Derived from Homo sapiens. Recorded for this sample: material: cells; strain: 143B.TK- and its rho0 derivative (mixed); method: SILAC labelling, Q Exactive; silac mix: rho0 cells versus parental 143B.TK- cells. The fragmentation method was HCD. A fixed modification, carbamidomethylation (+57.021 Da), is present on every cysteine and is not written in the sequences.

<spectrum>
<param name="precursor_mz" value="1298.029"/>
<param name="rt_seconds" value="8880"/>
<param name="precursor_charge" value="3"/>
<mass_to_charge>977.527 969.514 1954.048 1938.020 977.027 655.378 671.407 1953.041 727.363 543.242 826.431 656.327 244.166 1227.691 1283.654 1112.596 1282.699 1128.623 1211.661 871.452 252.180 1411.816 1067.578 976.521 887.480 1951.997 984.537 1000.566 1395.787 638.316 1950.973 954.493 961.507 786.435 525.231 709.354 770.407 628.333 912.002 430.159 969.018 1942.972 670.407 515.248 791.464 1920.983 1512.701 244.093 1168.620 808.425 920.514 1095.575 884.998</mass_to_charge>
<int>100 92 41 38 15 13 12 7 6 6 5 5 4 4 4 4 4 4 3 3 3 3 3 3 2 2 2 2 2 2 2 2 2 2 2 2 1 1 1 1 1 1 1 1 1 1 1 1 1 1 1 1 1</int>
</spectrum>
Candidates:
  LNTTGVPASLPVEFTIDAKDAGEGLLAVQITDPEGKPK, 90%
Intensity explained: 41% | From protein: Filamin-A (FLNA, P21333) | Protein positions: 1555-1592 | Species: Homo sapiens
Annotation: 244.093 internal-DAG, 244.166 y2, 655.378 y6, 770.407 y7, 871.452 y8, 912.002 y18++, 969.018 b19-H2O++, 969.514 y19++, 984.537 y9, 1095.575 y10-NH3, 1112.596 y10, 1211.661 y11, 1282.699 y12, 1395.787 y13, 1920.983 y19-NH3, 1938.020 y19